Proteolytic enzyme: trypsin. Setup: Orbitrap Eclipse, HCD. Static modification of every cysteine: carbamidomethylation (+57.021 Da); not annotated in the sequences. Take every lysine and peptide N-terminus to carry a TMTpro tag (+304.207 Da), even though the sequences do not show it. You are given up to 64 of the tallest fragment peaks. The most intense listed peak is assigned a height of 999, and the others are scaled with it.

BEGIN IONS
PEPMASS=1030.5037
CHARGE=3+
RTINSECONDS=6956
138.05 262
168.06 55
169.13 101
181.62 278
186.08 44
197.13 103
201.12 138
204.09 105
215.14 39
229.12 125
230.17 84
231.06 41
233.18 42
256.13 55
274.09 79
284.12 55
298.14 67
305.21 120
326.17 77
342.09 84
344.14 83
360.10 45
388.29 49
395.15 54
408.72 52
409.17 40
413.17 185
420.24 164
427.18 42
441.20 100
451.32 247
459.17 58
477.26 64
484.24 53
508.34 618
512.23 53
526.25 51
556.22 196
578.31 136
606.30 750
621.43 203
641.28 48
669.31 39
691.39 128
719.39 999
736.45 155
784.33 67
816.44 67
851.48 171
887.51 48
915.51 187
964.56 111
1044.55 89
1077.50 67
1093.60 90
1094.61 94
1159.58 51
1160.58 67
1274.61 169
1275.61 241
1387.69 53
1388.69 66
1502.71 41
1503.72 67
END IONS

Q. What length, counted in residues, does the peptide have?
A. Residue count: 22.

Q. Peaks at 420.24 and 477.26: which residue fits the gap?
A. The difference is 57.02, which corresponds to glycine (G), residue mass 57.02.

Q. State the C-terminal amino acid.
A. Lysine (K).

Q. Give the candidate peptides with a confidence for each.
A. DGELPVEDDIDLS[Phospho]DVELDDLGK
Probability: 99%

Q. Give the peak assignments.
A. int. PV-CO = 169.13; int. PV = 197.13; int. VE-CO = 201.12; int. VE = 229.12; int. DD = 231.06; tag ion = 305.21; int. PVE = 326.17; int. EDD-H2O = 342.09; int. VED = 344.14; int. EDD = 360.10; b1 = 420.24; int. PVED = 441.20; y1 = 451.32; int. VEDD = 459.17; b2 = 477.26; y2 = 508.34; int. PVEDD = 556.22; a3 = 578.31; b3 = 606.30; y3 = 621.43; int. PVEDDI = 669.31; a4 = 691.39; b4 = 719.39; y4 = 736.45; b5 = 816.44; y5 = 851.48; a6 = 887.51; b6 = 915.51; y6 = 964.56; b7 = 1044.55; y7 = 1093.60; y7 iso1 = 1094.61; b8 = 1159.58; b8 iso1 = 1160.58; b9 = 1274.61; b9 iso1 = 1275.61; b10 = 1387.69; b10 iso1 = 1388.69; b11 = 1502.71; b11 iso1 = 1503.72

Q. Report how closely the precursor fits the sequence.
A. The m/z calculates to 1030.5031, so the error is +0.6 ppm.

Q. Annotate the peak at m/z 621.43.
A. The ion y3 gives the peak at m/z 621.43; it corresponds to the last 3 residues (LGK), charge 1+.

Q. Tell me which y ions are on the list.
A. y1, y2, y3, y4, y5, y6 and y7.